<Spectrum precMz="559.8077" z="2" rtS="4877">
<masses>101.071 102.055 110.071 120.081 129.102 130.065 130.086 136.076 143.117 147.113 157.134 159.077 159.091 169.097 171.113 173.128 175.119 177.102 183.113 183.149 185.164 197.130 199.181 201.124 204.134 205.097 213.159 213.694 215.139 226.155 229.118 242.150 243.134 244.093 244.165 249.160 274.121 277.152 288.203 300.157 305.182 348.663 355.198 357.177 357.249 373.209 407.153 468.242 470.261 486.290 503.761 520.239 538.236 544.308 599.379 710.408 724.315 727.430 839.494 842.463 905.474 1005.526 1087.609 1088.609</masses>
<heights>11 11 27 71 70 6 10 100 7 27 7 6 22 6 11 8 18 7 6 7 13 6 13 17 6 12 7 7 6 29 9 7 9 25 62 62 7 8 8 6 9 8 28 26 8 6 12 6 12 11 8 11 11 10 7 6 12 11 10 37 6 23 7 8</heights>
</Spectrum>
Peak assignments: {"101.071": "Q immonium", "102.055": "E immonium", "129.102": "y1-H2O", "130.086": "y1-NH3", "136.076": "Y immonium", "147.113": "y1", "226.155": "y2-H2O", "244.165": "y2", "249.160": "a2", "277.152": "b2", "355.198": "y3-H2O", "357.177": "internal-DQL", "373.209": "y3", "407.153": "internal-YDQ", "470.261": "internal-DQLL", "486.290": "y4", "520.239": "b4", "599.379": "y5", "710.408": "y6-NH3", "727.430": "y6", "842.463": "y7", "1005.526": "y8"}
Match: IYDQLLEPK (confidence 0.99)
Cleavages seen: 8 of 8
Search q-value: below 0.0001
Precursor neutral mass: 1117.601 Da

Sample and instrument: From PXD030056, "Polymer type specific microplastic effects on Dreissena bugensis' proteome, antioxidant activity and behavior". The sample derives from Dreissena rostriformis bugensis. Sample details: material: digestive gland. Protein cleavage by trypsin. Note that the instrument was Q Exactive HF-X.